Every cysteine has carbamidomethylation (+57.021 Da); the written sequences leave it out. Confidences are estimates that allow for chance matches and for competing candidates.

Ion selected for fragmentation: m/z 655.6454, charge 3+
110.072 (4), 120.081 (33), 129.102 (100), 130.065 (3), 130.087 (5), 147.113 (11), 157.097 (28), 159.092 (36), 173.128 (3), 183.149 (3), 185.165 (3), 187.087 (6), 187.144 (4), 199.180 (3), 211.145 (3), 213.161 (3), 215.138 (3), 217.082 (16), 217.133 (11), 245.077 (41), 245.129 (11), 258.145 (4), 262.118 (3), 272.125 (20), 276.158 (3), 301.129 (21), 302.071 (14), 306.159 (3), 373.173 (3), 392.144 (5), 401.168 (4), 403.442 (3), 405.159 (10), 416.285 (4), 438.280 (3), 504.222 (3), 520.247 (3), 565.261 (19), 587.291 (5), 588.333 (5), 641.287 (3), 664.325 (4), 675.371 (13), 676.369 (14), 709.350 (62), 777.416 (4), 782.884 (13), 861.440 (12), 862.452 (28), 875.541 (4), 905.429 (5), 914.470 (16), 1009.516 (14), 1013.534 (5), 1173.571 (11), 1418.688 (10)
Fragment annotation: 147.113 y_1 +K, 276.158 y_2 +E, 565.261 y_4 +SW[Oxidation], 664.325 y_5 +V, 777.416 y_6 +L, 914.470 y_7 +H, 1013.534 y_8 +V, 1173.571 y_9 +C, 587.291 y_9^2, 709.350 y_11^2 +PF, 782.884 y_12^2 +F, 157.097 b_2 +GV, 272.125 b_3 +D, 401.168 b_4 +E, 130.087 y_1-17, 258.145 y_2-18, 129.102 a_2, 373.173 a_4, 185.165 internal LV-28, 213.161 internal LV, 217.082 internal DE-28, 217.133 internal FP-28, 245.077 internal DE, 245.129 internal FP, 392.144 internal DEF, 405.159 internal PFC, 641.287 internal PFCVH, 110.072 Imm-H, 120.081 Imm-F, 159.092 Imm-W
Leading candidate: GVDEFPFCVHLVSW[Oxidation]EK
Confidence: 75%

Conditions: The specimen is from Arabidopsis thaliana. Sample details: strain: Columbia-0; genotype: wild type. The sample was digested using trypsin. Spectra were acquired by HCD fragmentation; the instrument was Q Exactive HF.